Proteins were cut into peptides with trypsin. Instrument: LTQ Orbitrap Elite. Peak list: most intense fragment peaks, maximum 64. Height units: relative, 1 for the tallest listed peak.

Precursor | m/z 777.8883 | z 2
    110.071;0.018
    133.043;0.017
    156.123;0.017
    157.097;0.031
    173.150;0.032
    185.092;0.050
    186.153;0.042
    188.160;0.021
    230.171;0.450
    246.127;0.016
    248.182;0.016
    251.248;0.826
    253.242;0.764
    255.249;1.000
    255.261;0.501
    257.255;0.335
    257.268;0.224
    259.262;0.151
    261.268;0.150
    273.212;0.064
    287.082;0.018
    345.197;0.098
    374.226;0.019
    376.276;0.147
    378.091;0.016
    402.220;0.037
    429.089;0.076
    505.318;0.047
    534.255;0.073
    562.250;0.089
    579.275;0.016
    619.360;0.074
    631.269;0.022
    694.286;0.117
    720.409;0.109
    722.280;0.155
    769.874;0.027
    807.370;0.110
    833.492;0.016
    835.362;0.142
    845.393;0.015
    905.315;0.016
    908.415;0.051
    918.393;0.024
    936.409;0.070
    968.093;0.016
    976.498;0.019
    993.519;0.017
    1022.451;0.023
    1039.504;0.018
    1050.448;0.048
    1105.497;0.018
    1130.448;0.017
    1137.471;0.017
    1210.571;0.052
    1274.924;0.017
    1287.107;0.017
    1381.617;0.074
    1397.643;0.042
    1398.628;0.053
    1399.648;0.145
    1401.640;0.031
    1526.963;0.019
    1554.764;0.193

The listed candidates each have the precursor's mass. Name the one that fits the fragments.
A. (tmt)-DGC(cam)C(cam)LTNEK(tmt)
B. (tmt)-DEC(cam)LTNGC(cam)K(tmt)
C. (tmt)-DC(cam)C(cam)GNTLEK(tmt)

Candidate A.

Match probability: 99%
Identified fragments: cleaved tag 230.171, p 1554.764, b4 722.280, y1 376.276, b5 835.362, a4 694.286, a5 807.370, y4 720.409, b1 345.197, b3 562.250, y3 619.360, a3 534.255, b6 936.409, y8 1210.571, a6 908.415, b7 1050.448, y2 505.318, b2 402.220, b6-18 918.393, y6-17 976.498, a2 374.226, y6 993.519, Imm-C(cam) 133.043, y5 833.492